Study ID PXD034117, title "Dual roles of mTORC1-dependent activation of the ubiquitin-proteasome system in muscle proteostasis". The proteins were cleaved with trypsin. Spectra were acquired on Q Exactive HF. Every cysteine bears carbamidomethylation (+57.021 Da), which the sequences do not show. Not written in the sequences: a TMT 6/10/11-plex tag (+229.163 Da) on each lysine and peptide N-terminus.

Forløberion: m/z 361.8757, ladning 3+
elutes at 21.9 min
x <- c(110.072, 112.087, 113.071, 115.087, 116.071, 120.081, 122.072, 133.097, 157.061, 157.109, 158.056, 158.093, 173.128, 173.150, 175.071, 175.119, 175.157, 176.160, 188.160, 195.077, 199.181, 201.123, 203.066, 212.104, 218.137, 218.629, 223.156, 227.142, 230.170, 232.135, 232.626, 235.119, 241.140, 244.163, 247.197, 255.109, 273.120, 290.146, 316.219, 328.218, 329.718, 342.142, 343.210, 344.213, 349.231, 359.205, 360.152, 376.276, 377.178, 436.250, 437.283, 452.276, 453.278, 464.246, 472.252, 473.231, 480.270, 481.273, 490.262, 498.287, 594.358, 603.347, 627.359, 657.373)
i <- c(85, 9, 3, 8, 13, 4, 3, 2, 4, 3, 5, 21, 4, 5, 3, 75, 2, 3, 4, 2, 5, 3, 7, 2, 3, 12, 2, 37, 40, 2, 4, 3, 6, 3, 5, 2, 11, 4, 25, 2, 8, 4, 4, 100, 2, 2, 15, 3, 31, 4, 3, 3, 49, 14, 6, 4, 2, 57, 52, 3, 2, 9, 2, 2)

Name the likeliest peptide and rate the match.
#1 NHIISDR	secure

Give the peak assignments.
mz,ion
110.072,imm. H
112.087,imm. R-NH3
157.109,y_1-H2O+
158.093,y_1-NH3+
173.128,int(IS-CO)
175.071,int(SD-CO)
175.119,y_1+
201.123,int(IS)
203.066,int(SD)
230.170,intact tag
232.135,b_2-H2O++
232.626,b_2-NH3++
241.140,b_2++
273.120,y_2-NH3+
290.146,y_2+
316.219,a_1+
344.213,b_1+
360.152,y_3-NH3+
377.178,y_3+
453.278,a_2+
464.246,b_2-NH3+
472.252,y_4-H2O+
481.273,b_2+
490.262,y_4+
594.358,b_3+
603.347,y_5+

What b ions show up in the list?
b1, b2 and b3.